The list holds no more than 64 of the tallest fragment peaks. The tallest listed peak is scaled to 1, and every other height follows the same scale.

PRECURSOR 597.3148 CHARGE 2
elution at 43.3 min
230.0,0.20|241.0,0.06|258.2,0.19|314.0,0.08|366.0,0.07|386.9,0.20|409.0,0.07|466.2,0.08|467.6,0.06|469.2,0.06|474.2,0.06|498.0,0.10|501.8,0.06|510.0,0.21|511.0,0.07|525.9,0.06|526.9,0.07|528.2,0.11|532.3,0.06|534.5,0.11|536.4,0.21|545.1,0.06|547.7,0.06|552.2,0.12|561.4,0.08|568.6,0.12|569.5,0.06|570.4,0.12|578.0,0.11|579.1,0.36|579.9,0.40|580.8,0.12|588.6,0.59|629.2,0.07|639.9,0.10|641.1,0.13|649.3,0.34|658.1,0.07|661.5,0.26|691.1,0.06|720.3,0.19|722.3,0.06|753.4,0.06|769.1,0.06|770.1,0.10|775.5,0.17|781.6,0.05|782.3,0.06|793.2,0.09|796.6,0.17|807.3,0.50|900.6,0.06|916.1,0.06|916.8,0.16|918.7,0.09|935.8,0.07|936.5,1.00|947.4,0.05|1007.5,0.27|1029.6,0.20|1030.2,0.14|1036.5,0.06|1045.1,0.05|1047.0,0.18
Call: WAESALEFLK (99%)
PTMs: none; Theoretical neutral mass: 1192.6128 Da; Error: +1.9 ppm; Matched intensity: 44%; Cleavages seen: 6 of 9; Neutral mass: 1192.615 Da
Fragment annotation:
230.0,0.20 = a2|241.0,0.06 = ?|258.2,0.19 = b2|314.0,0.08 = ?|366.0,0.07 = ?|386.9,0.20 = b3|409.0,0.07 = ?|466.2,0.08 = ?|467.6,0.06 = ?|469.2,0.06 = ?|474.2,0.06 = b4|498.0,0.10 = ?|501.8,0.06 = ?|510.0,0.21 = ?|511.0,0.07 = ?|525.9,0.06 = ?|526.9,0.07 = ?|528.2,0.11 = ?|532.3,0.06 = ?|534.5,0.11 = ?|536.4,0.21 = y4|545.1,0.06 = b5|547.7,0.06 = ?|552.2,0.12 = ?|561.4,0.08 = ?|568.6,0.12 = ?|569.5,0.06 = ?|570.4,0.12 = ?|578.0,0.11 = ?|579.1,0.36 = ?|579.9,0.40 = ?|580.8,0.12 = ?|588.6,0.59 = prec-H2O++|629.2,0.07 = ?|639.9,0.10 = ?|641.1,0.13 = ?|649.3,0.34 = y5|658.1,0.07 = b6|661.5,0.26 = ?|691.1,0.06 = ?|720.3,0.19 = y6|722.3,0.06 = ?|753.4,0.06 = ?|769.1,0.06 = ?|770.1,0.10 = ?|775.5,0.17 = ?|781.6,0.05 = ?|782.3,0.06 = ?|793.2,0.09 = ?|796.6,0.17 = ?|807.3,0.50 = y7|900.6,0.06 = ?|916.1,0.06 = ?|916.8,0.16 = ?|918.7,0.09 = ?|935.8,0.07 = ?|936.5,1.00 = y8|947.4,0.05 = ?|1007.5,0.27 = y9|1029.6,0.20 = b9-H2O|1030.2,0.14 = ?|1036.5,0.06 = ?|1045.1,0.05 = ?|1047.0,0.18 = ?

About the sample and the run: Species: Akkermansia muciniphila ATCC BAA-835. Sample details: strain: Muc T (ATCC BAA-835); material: cells; genotype: wild type; medium: basal medium with 0.5% purified mucin; time: 15 h. Digestion: trypsin. Fragmentation by CID; spectra measured on LTQ Orbitrap. Fragment m/z values are accurate only to about 0.5.